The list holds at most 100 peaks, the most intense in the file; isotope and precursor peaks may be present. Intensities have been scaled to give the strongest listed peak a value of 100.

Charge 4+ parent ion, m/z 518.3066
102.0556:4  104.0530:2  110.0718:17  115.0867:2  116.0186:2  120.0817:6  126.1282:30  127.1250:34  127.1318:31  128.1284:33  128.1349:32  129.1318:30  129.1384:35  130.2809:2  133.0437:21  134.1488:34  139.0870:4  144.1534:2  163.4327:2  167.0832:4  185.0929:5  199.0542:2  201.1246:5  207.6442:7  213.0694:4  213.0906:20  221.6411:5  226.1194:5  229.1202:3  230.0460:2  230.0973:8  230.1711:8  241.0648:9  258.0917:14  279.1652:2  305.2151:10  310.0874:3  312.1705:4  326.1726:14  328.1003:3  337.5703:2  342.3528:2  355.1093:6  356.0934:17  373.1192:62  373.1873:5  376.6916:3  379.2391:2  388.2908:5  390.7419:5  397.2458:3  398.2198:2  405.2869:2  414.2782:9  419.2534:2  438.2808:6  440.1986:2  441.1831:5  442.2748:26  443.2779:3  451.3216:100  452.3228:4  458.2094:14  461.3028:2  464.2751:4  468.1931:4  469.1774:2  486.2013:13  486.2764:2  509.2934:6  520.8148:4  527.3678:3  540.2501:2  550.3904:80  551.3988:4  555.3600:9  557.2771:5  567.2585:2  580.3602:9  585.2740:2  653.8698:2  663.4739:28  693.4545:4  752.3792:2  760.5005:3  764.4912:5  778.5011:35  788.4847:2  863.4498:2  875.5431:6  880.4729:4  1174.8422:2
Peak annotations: 102.0556 imm(E), 110.0718 imm(H), 120.0817 imm(F), 126.1282 tag reporter, 127.1250 tag reporter, 127.1318 tag reporter, 128.1284 tag reporter, 128.1349 tag reporter, 129.1318 tag reporter, 129.1384 tag reporter, 134.1488 tag reporter, 221.6411 b1^2, 305.2151 cleaved tag, 373.1873 internal PQF, 390.7419 b4^2, 398.2198 internal FLH, 414.2782 a1, 442.2748 b1, 443.2779 b1 iso1, 451.3216 y1, 452.3228 y1 iso1, 464.2751 b5^2, 486.2764 internal IPQF, 520.8148 b6^2, 527.3678 a2, 555.3600 b2, 580.3602 y2, 653.8698 b8^2, 693.4545 y3, 752.3792 internal PQFLHE, 764.4912 y4
ID: [TMTpro]-HIPQFLHEALEK[TMTpro]
Conf.: 0.99
Other possibilities: none close
Modifications: a TMTpro tag on the N-terminus and a TMTpro tag on K12; Chemical formula: C84[13C]14H154N20[15N]4O24; Intensity explained: 50%; Cleavages seen: 9 of 11; From protein: General transcription factor 3C polypeptide 4 (Gtf3c4, Q8BMQ2); Taxon: Mus musculus; Precursor neutral mass: 2069.197 Da

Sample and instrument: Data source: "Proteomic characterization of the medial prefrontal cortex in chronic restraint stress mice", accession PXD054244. Species sampled: Mus musculus. Sample details: material: medial prefrontal cortex. Enzyme used for proteolysis: trypsin. Spectra from Orbitrap Fusion Lumos.